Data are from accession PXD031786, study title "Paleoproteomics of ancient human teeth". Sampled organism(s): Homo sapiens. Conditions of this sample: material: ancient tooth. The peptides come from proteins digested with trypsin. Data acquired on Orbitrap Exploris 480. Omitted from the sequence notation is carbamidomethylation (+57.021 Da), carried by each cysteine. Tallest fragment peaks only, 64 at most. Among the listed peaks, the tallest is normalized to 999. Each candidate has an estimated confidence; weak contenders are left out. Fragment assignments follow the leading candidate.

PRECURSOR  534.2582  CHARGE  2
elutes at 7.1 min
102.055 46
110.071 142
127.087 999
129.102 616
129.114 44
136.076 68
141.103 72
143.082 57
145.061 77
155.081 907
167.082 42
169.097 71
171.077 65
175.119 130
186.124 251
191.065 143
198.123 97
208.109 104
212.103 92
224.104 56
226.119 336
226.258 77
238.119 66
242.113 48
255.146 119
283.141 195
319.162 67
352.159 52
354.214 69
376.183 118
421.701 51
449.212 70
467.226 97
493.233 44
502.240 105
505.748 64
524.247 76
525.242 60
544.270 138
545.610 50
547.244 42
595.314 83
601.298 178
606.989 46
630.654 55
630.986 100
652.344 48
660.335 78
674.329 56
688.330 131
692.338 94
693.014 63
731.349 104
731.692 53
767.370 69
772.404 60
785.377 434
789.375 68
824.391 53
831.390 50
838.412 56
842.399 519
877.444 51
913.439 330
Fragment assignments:
* 127.087 = a2
* 141.103 = PA-CO internal
* 145.061 = SG internal
* 155.081 = b2
* 169.097 = PA internal
* 186.124 = GK internal
* 191.065 = y2
* 198.123 = a3
* 208.109 = b3-H2O
* 224.104 = GPS-H2O internal
* 226.119 = b3
* 242.113 = GPS internal
* 255.146 = a4
* 283.141 = b4
* 319.162 = y3
* 354.214 = PAGK internal
* 376.183 = y4
* 421.701 = y10 2+
* 449.212 = b6-H2O
* 467.226 = b6
* 505.748 = y12 2+
* 524.247 = b7
* 544.270 = y6
* 601.298 = y7
* 674.329 = b9-H2O
* 688.330 = y8
* 692.338 = b9
* 731.349 = b10-H2O
* 767.370 = y9-H2O
* 785.377 = y9
* 824.391 = y10-H2O
* 842.399 = y10
* 877.444 = b11
* 913.439 = y11
Potential peptides: {"GPAGPSGPAGKDG": "near certain"}
Modifications: none
Calculated mass: 1066.5043 Da
Precursor mass error: -2.3 ppm
Matched intensity: 71%
Backbone bonds with an ion: 10 of 12
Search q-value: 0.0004
From protein: Collagen alpha-2(I) chain (COL1A2, P08123)
Organism: Homo sapiens